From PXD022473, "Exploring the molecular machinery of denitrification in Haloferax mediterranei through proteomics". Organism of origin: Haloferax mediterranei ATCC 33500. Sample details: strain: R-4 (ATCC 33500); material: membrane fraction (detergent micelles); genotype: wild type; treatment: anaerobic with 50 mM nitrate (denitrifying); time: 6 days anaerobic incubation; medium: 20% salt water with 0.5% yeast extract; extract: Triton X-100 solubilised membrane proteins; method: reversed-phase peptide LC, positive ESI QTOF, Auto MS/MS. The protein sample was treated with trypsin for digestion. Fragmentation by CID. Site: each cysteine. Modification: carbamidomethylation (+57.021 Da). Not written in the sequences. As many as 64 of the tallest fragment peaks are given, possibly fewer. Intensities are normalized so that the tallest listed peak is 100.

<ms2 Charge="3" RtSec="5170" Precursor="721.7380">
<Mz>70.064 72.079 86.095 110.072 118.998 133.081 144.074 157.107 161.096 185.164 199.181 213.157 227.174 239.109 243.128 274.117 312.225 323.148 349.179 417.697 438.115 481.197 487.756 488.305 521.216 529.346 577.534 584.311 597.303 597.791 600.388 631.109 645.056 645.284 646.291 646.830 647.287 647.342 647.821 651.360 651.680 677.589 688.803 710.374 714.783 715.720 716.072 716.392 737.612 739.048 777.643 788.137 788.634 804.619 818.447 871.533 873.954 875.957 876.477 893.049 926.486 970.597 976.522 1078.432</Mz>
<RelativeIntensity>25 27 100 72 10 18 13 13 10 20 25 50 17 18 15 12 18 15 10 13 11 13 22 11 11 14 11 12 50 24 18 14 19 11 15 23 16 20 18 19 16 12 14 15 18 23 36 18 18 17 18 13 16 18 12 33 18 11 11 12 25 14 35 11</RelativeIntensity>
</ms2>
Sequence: VLVTHYDLDHVGTLAALGLR
Confidence in the match: 0.90
Mods: none
Theoretical neutral mass: 2162.1848 Da
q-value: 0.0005
Protein: MBL fold metallo-hydrolase (gloB, I3R3E3)
Taxon: Haloferax mediterranei
Order not fixed by the main ion series: V1-L2, H5-H10, G12-L14, A16-R20
Fragment matches:
529.346  y5
600.388  y6 +A
871.533  y9 +GTL
970.597  y10 +V
875.957  y16^2+
926.486  y17^2+ +T
213.157  b2 +VL
312.225  b3 +V
597.303  b10^2+
646.830  b11^2+ +V
157.107  y1-H2O
185.164  a2
715.720  prec-H2O^3+
716.072  prec-NH3^3+
72.079  imm(V)
86.095  imm(L/I)
110.072  imm(H)